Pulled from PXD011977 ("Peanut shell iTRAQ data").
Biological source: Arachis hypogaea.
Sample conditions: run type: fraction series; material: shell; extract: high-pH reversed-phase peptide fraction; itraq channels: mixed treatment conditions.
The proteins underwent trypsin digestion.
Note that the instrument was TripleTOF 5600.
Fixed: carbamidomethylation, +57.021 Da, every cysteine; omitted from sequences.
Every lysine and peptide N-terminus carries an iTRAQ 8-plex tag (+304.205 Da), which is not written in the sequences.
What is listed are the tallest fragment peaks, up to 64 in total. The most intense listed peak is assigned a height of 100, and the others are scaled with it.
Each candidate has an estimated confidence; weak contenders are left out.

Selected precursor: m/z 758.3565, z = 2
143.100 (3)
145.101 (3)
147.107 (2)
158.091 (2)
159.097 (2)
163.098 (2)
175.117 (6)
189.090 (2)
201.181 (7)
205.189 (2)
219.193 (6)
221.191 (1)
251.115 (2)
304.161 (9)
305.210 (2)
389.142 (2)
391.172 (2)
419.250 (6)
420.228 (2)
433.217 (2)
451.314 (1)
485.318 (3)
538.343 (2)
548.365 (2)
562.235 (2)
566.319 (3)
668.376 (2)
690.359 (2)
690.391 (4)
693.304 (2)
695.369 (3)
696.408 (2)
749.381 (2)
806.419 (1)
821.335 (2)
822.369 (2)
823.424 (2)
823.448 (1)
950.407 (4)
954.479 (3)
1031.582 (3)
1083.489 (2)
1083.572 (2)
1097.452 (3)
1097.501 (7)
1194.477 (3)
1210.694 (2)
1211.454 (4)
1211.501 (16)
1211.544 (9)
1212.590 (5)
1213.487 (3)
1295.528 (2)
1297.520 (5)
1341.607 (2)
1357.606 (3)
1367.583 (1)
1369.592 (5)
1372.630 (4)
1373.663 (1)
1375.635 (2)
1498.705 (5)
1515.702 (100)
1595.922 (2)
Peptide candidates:
  NFEQMEEER - 99%
Theoretical neutral mass: 1514.6978 Da
Error: +0.4 ppm
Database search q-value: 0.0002
Fragment annotation:
y1-NH3 158.091
y1 175.117
y2 304.161
tag ion 305.210
b1 419.250
b2 566.319
b3 695.369
y6 821.335
b4 823.424
y7 950.407
b5 954.479
b6 1083.489
y8 1097.452
b8 1341.607
precursor 1515.702